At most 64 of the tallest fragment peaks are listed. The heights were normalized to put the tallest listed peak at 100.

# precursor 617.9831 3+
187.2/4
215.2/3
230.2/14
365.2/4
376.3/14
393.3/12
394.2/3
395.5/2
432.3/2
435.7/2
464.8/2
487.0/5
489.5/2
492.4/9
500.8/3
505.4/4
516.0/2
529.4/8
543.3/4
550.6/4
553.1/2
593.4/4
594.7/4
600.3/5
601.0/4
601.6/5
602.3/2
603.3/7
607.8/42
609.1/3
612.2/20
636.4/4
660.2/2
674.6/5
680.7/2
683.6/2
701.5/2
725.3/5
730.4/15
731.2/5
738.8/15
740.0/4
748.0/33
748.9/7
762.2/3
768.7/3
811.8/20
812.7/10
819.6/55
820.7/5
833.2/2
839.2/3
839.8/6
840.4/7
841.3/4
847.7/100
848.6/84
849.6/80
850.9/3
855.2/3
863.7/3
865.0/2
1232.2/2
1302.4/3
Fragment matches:
376.3: y(1) +K[TMT6plex]
505.4: y(2) +E
636.4: y(3) +M
393.3: b(1) +[TMT6plex]-Y
492.4: b(2) +V
487.0: b(6)²⁺
543.3: b(7)²⁺ +L
674.6: b(9)²⁺ +MM
738.8: b(10)²⁺ +E
365.2: a(1)
612.2: parent-H2O³⁺
394.2: b(1) 13C
Call: [TMT6plex]-YVEQSNLMMEK[TMT6plex] + a sodium ion in place of a proton (+21.982 Da) (site open)
Probability correct: 40%
Observed mass: 1850.927 Da

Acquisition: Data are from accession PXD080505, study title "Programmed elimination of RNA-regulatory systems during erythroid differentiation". The study's record names Homo sapiens and Mus musculus. The study asks how the CTLH (GID) ubiquitin ligase complex, directed by YPEL5, eliminates RNA-regulatory proteins during late erythropoiesis. These runs are the 12 basic reversed-phase fractions of one TMT-multiplexed proteomics experiment on sorted blood reticulocytes, apparently comparing mice deficient in UBE2H or MAEA (CTLH pathway components) with controls. Experimental condition: material: sorted blood reticulocytes; method: TMT multiplexed, SPS-MS3 with FAIMS; fraction: BPRP fraction 05. Protein cleavage by trypsin. Method used for fragmentation: CID. Fragments were measured at unit resolution, so match them within 0.5 m/z.